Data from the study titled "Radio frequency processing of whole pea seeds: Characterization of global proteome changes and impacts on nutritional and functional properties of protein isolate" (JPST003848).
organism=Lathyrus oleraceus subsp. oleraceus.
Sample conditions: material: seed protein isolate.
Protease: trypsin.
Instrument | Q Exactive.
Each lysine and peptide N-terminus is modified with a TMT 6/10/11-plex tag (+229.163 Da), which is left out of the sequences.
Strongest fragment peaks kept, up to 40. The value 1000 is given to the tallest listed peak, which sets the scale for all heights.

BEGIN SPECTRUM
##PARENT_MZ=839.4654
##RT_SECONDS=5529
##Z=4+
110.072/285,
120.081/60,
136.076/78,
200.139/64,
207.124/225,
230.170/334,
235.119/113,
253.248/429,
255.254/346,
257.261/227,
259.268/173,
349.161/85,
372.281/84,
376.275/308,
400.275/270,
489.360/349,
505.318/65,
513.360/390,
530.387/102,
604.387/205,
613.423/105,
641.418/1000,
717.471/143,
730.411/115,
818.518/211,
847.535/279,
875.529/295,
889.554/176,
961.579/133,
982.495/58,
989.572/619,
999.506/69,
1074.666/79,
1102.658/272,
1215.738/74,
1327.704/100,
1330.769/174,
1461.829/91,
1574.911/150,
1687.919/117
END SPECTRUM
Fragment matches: 376.28 = y1; 489.36 = y2; 604.39 = y3; 717.47 = y4; 818.52 = y5; 889.55 = y6; 1327.70 = y10; 400.28 = b2; 513.36 = b3; 641.42 = b4; 875.53 = b6; 989.57 = b7; 1102.66 = b8; 1215.74 = b9; 1330.77 = b10; 730.41 = b11^2; 1687.92 = b13; 372.28 = a2; 613.42 = a4; 847.54 = a6; 961.58 = a7; 1074.67 = a8; 207.12 = internal PH-28; 235.12 = internal PH; 349.16 = internal PHN; 110.07 = imm H; 230.17 = tag ion
Interpretation: GILQPHNLIDELDNILGEDHATLDLK
Estimated confidence: 99%
Modified residues: only the fixed ones | Theoretical neutral mass: 3353.8237 Da | Precursor error: +2.6 ppm | Explained intensity: 77% | Cleavages seen: 17 of 25 | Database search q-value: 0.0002